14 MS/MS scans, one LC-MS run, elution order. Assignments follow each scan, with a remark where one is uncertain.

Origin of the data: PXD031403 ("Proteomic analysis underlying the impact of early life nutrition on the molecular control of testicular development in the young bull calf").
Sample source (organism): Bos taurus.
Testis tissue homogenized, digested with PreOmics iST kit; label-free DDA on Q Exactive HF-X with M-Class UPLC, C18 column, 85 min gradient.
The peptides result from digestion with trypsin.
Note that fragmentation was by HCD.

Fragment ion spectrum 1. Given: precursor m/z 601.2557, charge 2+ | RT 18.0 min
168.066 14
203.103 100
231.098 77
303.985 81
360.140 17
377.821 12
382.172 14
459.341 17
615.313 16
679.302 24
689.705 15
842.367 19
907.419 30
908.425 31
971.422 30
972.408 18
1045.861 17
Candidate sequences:
* TEEYDAQAM[Oxidation]K - very likely, 90%
Bonds covered: 3 of 9
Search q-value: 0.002
Order not fixed by the main ion series: T1-E2, D5-K10
Interpreted peaks: 203.103 [a2], 231.098 [b2], 360.140 [b3], 615.313 [y6-CH4SO], 679.302 [y6], 842.367 [y7], 907.419 [y8-CH4SO], 908.425 [y8-CH4SO M+1], 971.422 [y8]

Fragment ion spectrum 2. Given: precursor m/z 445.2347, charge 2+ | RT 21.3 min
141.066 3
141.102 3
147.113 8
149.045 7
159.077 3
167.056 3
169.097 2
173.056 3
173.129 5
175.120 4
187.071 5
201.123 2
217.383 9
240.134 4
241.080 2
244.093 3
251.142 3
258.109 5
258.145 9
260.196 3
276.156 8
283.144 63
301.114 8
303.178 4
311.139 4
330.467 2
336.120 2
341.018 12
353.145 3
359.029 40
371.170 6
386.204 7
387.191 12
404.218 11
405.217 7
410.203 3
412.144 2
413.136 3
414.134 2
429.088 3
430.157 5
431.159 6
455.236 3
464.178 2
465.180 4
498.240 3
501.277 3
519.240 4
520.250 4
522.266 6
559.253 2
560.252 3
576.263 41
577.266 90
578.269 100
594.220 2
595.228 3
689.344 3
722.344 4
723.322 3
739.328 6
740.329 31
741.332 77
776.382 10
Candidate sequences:
* ISQDADLK - toss-up, 60%
Interpreted peaks: 147.113 [y1], 173.129 [a2], 201.123 [b2], 260.196 [y2], 689.344 [y6], 776.382 [y7]

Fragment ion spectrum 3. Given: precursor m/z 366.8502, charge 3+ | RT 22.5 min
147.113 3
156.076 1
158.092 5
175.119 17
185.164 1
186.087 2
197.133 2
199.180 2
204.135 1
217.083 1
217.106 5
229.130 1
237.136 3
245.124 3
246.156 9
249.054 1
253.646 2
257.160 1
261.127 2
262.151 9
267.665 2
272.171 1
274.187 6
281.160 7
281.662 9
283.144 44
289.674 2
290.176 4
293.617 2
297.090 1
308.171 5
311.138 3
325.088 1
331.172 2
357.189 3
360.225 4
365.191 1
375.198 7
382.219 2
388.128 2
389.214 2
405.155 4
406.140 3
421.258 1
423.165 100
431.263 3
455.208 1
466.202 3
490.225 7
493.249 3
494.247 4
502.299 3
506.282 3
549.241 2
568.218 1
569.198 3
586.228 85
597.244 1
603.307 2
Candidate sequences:
* DNHVMAAGGVK - very likely, 90%
Bonds covered: 5 of 10
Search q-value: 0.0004
Order not fixed by the main ion series: D1-V4, G8-V10
Interpreted peaks: 147.113 [y1], 360.225 [y4], 431.263 [y5], 466.202 [b4], 502.299 [y6], 597.244 [b5]
Likely interfering peptide: GLHGQLDEAR, charge 3, m/z 365.86; its peaks: 175.119 [y1], 246.156 [y2], 308.171 [b3], 365.191 [b4], 375.198 [y3], 490.225 [y4], 493.249 [b5], 603.307 [y5]

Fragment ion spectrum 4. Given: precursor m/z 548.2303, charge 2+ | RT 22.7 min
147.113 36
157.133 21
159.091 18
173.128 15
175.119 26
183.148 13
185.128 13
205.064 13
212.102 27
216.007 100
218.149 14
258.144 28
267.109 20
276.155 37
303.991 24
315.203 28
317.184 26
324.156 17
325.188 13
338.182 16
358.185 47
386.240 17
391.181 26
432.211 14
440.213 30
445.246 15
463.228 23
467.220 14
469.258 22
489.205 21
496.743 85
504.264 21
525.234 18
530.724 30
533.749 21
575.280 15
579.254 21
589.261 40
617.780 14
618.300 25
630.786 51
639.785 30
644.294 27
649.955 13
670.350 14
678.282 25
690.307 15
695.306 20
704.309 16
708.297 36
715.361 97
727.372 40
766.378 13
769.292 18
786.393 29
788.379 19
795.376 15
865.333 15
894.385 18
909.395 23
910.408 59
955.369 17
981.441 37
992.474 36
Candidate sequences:
* NSWEM[Oxidation]QER - very likely, 90%
Bonds covered: 4 of 7
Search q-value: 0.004
Order not fixed by the main ion series: N1-S2, M5-E7
Interpreted peaks: 159.091 [Imm-W], 175.119 [y1], 579.254 [y4], 708.297 [y5], 894.385 [y6]

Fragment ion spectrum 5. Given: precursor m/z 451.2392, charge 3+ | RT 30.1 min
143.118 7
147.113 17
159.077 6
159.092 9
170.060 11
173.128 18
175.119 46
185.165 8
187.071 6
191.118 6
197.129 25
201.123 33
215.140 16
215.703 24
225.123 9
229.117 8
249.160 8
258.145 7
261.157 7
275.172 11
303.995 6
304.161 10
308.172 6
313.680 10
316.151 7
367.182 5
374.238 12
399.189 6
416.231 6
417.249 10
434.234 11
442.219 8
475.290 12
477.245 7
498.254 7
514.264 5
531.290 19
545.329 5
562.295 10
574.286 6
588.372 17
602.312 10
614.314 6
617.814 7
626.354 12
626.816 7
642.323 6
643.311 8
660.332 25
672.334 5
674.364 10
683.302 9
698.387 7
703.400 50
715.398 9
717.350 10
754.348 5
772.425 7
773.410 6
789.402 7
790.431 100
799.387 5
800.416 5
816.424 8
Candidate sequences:
* VEGLHVNGPTGGSK - near certain, 98%
Bonds covered: 7 of 13
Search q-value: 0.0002
Order not fixed by the main ion series: G3-L4, N7-P9, T10-S13
Interpreted peaks: 147.113 [y1], 201.123 [a2], 225.123 [y5²⁺], 229.117 [b2], 258.145 [a3], 477.245 [y10²⁺], 562.295 [y12²⁺], 617.814 [y13-H2O²⁺], 626.816 [y13²⁺], 717.350 [y8], 799.387 [y9-NH3], 816.424 [y9]

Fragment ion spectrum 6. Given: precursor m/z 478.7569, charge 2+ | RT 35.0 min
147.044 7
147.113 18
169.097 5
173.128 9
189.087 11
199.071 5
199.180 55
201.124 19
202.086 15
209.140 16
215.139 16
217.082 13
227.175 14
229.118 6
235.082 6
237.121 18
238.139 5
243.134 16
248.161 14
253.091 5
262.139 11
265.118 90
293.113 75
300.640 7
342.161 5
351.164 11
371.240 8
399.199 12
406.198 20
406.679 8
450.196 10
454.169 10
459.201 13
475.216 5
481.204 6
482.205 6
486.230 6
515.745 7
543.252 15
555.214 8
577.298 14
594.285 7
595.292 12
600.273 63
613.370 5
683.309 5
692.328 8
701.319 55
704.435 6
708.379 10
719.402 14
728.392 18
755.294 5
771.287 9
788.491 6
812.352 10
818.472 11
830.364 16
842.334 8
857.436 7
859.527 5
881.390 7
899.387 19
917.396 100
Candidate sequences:
* VEDLEPVR - very likely, 90%
Bonds covered: 4 of 7
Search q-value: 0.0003
Order not fixed by the main ion series: L4-E5, P6-R8
Interpreted peaks: 201.124 [a2], 229.118 [b2], 371.240 [y3], 613.370 [y5], 728.392 [y6], 857.436 [y7]

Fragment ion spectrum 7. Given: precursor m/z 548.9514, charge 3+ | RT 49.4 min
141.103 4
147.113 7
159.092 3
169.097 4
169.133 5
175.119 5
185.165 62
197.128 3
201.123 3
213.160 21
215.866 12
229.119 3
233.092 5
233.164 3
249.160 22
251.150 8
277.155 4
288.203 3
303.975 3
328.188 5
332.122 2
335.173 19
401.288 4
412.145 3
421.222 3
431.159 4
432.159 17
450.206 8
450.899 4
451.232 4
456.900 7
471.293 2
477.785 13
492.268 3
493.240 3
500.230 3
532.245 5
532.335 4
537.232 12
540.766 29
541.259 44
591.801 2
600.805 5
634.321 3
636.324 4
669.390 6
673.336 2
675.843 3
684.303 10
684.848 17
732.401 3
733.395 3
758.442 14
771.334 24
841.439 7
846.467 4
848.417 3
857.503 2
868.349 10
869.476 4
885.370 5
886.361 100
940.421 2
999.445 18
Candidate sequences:
* YIPATTEHTVQWAK - very likely, 90%
Bonds covered: 6 of 13
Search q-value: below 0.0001
Order not fixed by the main ion series: Y1-I2, T5-E7, T9-A13
Interpreted peaks: 147.113 [y1], 159.092 [Imm-W], 201.123 [y2-NH3], 249.160 [a2], 277.155 [b2], 456.900 [y12³⁺], 591.801 [y10-H2O²⁺], 600.805 [y10²⁺], 636.324 [y11²⁺], 675.843 [y12-H2O²⁺], 684.848 [y12²⁺], 732.401 [y6], 869.476 [y7]

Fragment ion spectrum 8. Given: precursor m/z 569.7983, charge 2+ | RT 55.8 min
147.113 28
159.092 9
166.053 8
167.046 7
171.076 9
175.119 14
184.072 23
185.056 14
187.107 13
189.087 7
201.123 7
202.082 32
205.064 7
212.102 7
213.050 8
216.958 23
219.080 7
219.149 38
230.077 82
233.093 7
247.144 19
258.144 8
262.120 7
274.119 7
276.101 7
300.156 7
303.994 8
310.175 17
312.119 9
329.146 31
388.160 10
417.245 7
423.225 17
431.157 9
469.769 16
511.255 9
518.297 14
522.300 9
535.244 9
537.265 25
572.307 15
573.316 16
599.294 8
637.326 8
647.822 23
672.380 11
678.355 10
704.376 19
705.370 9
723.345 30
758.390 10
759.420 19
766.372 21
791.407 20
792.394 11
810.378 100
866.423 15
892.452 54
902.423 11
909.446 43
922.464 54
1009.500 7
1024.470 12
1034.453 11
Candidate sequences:
* VSSQTNFLSR - very likely, 90%
Bonds covered: 3 of 9
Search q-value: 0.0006
Order not fixed by the main ion series: V1-S2, S3-N6, F7-S9
Interpreted peaks: 175.119 [y1], 187.107 [b2], 511.255 [y9-H2O²⁺], 522.300 [y4]
Likely interfering peptide: NDVSWNFEK, charge 2, m/z 569.76; its peaks: 147.113 [y1], 230.077 [b2], 329.146 [b3], 423.225 [y3], 537.265 [y4], 723.345 [y5], 810.378 [y6], 909.446 [y7], 1024.470 [y8]

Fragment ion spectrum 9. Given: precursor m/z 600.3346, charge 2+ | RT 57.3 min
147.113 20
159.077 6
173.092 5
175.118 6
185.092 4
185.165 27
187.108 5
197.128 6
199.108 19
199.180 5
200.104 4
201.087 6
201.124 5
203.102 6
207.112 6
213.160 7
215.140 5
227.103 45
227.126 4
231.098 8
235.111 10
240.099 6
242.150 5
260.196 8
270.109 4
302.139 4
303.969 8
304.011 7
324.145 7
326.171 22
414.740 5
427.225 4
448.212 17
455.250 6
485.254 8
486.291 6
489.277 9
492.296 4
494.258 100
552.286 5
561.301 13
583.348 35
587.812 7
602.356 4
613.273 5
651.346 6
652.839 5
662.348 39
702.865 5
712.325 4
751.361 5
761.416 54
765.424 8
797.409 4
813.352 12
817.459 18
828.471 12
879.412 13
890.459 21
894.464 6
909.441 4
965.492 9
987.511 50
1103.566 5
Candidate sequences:
* LVPEVTLSGER - near certain, 99%
Bonds covered: 7 of 10
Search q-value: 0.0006
Order not fixed by the main ion series: L1-V2, S8-E10
Interpreted peaks: 175.118 [y1], 185.165 [a2], 197.128 [VP internal], 199.108 [PE-CO internal], 201.124 [VT internal], 213.160 [b2], 215.140 [TL internal], 227.103 [PE internal], 326.171 [VPE internal], 448.212 [y4], 485.254 [y9-H2O²⁺], 494.258 [y9²⁺], 561.301 [y5], 662.348 [y6], 761.416 [y7], 890.459 [y8], 987.511 [y9]
Likely interfering peptide: APHWTSAQLTEASAQPHPPEIK, charge 4, m/z 599.81; its peaks: 147.113 [y1], 260.196 [y2], 486.291 [y4], 583.348 [y5], 817.459 [y7], 879.412 [b8]

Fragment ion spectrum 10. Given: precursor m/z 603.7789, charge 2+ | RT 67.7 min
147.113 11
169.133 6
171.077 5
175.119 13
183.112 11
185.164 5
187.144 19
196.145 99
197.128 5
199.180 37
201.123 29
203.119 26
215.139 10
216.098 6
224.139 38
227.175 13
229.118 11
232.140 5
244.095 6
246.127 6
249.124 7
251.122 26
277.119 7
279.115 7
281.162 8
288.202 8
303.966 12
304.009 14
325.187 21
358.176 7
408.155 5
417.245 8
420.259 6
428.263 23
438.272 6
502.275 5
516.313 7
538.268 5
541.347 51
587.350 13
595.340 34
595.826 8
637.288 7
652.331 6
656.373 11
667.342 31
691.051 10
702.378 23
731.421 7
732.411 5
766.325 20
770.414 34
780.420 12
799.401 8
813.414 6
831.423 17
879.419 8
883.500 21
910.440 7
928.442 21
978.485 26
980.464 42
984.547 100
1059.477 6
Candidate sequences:
* FMEFYQDVK - very likely, 90%
Bonds covered: 5 of 8
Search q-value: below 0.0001
Order not fixed by the main ion series: Y5-V8
Interpreted peaks: 147.113 [y1], 251.122 [a2], 279.115 [b2], 408.155 [b3], 652.331 [y5], 799.401 [y6], 910.440 [y7-H2O], 928.442 [y7], 1059.477 [y8]
Likely interfering peptide: EVFEDAVEIR, charge 2, m/z 603.80; its peaks: 175.119 [y1], 229.118 [b2], 288.202 [y2], 417.245 [y3], 516.313 [y4], 587.350 [y5], 702.378 [y6], 831.423 [y7], 978.485 [y8]

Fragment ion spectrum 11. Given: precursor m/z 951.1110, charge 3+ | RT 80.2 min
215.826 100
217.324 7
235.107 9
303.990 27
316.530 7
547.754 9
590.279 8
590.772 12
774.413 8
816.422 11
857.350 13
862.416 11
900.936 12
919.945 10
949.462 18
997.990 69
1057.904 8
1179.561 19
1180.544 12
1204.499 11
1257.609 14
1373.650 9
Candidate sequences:
* GGMDYAYVPPPGLQPEPGYGYAPNQGR - toss-up, 60%
Interpreted peaks: 590.279 [y11²⁺], 857.350 [b8], 862.416 [y8], 900.936 [y17²⁺], 949.462 [y18²⁺], 997.990 [y19²⁺], 1179.561 [y11]

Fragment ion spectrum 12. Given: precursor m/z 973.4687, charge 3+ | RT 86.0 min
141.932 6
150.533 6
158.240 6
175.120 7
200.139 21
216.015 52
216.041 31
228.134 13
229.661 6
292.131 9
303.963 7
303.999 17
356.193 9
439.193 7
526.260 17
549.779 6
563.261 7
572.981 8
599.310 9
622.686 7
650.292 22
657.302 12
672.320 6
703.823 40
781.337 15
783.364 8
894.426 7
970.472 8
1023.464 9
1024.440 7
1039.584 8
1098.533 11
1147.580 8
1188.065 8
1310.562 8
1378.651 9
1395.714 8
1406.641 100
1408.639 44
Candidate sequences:
* NIQSTPESLGAVESVPASQEIMSMQER - very likely, 90%
Bonds covered: 12 of 26
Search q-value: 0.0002
Order not fixed by the main ion series: N1-I2, S4-T5, P6-L9, G10-A11, V12-V15, P16-Q19, M24-E26
Interpreted peaks: 175.120 [y1], 200.139 [a2], 228.134 [b2], 356.193 [b3], 439.193 [y7-NH3²⁺], 526.260 [b5-H2O], 563.261 [y4], 650.292 [y5], 703.823 [y12²⁺], 781.337 [y6], 894.426 [y7], 970.472 [b9], 1023.464 [y8], 1098.533 [b11], 1188.065 [y22²⁺], 1406.641 [y12]

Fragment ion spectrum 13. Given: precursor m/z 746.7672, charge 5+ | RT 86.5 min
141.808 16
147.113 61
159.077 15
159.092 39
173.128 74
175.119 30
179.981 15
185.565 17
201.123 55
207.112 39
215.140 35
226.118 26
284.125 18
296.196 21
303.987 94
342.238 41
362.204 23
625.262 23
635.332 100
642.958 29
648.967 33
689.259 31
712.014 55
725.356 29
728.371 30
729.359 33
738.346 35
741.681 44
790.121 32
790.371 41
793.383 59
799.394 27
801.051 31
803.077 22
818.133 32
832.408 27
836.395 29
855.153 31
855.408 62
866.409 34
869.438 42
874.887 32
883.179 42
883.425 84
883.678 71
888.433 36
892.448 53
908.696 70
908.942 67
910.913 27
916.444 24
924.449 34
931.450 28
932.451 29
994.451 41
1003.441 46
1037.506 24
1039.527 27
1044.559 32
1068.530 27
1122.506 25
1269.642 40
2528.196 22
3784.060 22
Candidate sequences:
* VTLFLHNNEVYHEPHIDESWPQLQDHFSAVK - very likely, 90%
Bonds covered: 9 of 30
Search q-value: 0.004
Order not fixed by the main ion series: V1-T2, L3-E9, V10-E13, P14-D17, E18-S19, P21-Q22, Q24-V30
Interpreted peaks: 147.113 [y1], 159.092 [Imm-W], 173.128 [a2], 201.123 [b2], 296.196 [b3-H2O], 362.204 [TLF internal], 635.332 [y11²⁺], 712.014 [y18³⁺], 725.356 [b12-H2O²⁺], 728.371 [y12²⁺], 790.371 [b13-NH3²⁺], 836.395 [y14²⁺], 931.450 [y8], 932.451 [y8 M+1], 1044.559 [y9], 1068.530 [b9], 1269.642 [y11]

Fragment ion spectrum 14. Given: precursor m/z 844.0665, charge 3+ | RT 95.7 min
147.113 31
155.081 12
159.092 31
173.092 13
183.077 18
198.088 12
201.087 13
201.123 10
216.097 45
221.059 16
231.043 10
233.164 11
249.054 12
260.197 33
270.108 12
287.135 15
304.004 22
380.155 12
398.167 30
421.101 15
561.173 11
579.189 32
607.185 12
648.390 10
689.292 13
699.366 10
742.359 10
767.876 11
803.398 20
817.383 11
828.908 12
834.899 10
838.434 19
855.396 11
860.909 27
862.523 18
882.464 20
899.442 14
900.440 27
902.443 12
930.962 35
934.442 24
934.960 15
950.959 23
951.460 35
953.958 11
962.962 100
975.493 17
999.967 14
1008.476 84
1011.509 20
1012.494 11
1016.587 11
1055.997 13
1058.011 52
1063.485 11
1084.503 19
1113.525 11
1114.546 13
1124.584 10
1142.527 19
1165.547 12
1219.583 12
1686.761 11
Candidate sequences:
* EASQVDTIC[Carbamidomethyl]EC[Carbamidomethyl]LLEHEEQVLK - near certain, 99%
Bonds covered: 12 of 20
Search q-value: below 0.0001
Order not fixed by the main ion series: E1-A2, S3-Q4, C9-E10, C11-L12, H15-V19
Interpreted peaks: 147.113 [y1], 173.092 [a2], 183.077 [b2-H2O], 201.087 [b2], 260.197 [y2], 270.108 [b3-H2O], 287.135 [ASQ internal], 398.167 [b4-H2O], 699.366 [y11²⁺], 834.899 [y13-H2O²⁺], 882.464 [y7], 900.440 [y14²⁺], 950.959 [y15²⁺], 951.460 [y15²⁺ M+1], 999.967 [y16-NH3²⁺], 1008.476 [y16²⁺], 1011.509 [y8], 1058.011 [y17²⁺], 1113.525 [y18-NH3²⁺], 1124.584 [y9], 1165.547 [y19²⁺], 1686.761 [y13]